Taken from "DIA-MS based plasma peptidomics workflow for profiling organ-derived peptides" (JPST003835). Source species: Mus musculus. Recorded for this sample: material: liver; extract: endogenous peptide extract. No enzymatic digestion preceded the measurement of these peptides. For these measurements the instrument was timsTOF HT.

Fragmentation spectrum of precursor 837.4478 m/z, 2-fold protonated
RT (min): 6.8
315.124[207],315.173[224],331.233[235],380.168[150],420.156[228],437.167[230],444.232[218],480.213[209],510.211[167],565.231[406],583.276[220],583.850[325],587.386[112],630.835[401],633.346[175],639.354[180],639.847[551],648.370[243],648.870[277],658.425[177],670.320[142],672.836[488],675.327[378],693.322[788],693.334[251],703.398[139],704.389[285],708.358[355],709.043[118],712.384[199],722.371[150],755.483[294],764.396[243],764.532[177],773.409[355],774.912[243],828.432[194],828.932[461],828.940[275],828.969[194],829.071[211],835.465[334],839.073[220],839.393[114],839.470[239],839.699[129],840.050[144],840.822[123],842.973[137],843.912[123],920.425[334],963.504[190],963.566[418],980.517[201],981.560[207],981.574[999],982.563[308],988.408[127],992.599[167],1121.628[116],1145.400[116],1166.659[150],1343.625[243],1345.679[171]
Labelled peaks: 331.233 y(3) +ALK; 587.386 y(5) +KQ; 658.425 y(6) +A; 755.483 y(7) +P; 981.574 y(9) +PE; 583.850 y(11)++ +GK; 648.370 y(12)++ +E; 565.231 b(5); 693.322 b(6) +K; 764.396 b(14)++; 963.566 y(9)-H2O; 703.398 y(13)-H2O++; 828.932 p-NH3++; 648.870 y(12)++ isotope
Potential peptides:
1. SYQEGKPEPAKQALK - 99%
Modified residues: none | Mass error: +1.6 ppm | Share of listed intensity explained: 32% | Protein's organism: Mus musculus | Precursor neutral mass: 1672.881 Da | Residues whose order the peaks leave open: S1-Q3, P7-E8, K11-Q12, A13-L14